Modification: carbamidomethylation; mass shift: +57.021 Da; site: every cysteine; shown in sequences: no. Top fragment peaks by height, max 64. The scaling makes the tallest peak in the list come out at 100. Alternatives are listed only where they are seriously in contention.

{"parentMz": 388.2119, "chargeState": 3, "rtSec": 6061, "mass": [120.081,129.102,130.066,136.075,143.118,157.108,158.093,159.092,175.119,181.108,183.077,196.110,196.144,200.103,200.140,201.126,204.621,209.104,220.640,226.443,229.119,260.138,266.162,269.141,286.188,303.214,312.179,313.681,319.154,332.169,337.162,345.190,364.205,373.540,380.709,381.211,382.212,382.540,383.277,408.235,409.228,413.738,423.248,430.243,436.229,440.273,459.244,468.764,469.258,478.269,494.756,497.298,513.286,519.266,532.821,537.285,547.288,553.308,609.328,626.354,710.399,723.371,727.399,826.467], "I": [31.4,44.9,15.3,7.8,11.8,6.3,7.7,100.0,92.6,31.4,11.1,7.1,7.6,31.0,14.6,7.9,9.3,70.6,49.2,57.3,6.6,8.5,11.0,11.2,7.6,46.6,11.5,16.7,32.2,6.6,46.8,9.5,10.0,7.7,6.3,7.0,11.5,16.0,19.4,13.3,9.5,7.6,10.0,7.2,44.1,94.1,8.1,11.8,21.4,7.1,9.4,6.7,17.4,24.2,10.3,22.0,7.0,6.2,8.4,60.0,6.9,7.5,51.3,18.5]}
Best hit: HAQVTWHKR
Probability correct: 0.99
Calculated mass: 1161.6156 Da
Precursor mass error: -1.4 ppm
Cleavages seen: 8 of 8
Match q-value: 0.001
Protein: Basement membrane-specific heparan sulfate proteoglycan core protein (HSPG2, P98160)
Taxon: Homo sapiens
Neutral mass: 1161.614 Da
Specificity: one end was not made by the enzyme
Order not shown by the fragments: none
Fragment assignments: y1 175.119 | y2 303.214 | y3 440.273 | y3 2+ 220.640 | y4 626.354 | y4 2+ 313.681 | y5 727.399 | y5 2+ 364.205 | y6 826.467 | y6 2+ 413.738 | y8 2+ 513.286 | b2 209.104 | b3 337.162 | b4 436.229 | b5 537.285 | b5 2+ 269.141 | b8 2+ 494.756 | y1-H2O 157.108 | y1-NH3 158.093 | y2-NH3 286.188 | y3-NH3 423.248 | y4-NH3 609.328 | y7-H2O 2+ 468.764 | y7-NH3 2+ 469.258 | b3-H2O 319.154 | b5-H2O 519.266 | b5-H2O 2+ 260.138 | a2 181.108 | a4 408.235 | precursor-H2O 3+ 382.212 | precursor-NH3 3+ 382.540 | int. AQ 200.103 | int. VT 201.126 | int. HK 266.162 | imm W 159.092

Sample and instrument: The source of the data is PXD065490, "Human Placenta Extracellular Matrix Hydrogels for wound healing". The sample was sourced from Homo sapiens. Experimental condition: material: decellularized placental extracellular matrix. Peptides were produced with trypsin as the protease. Instrument: Orbitrap Exploris 480.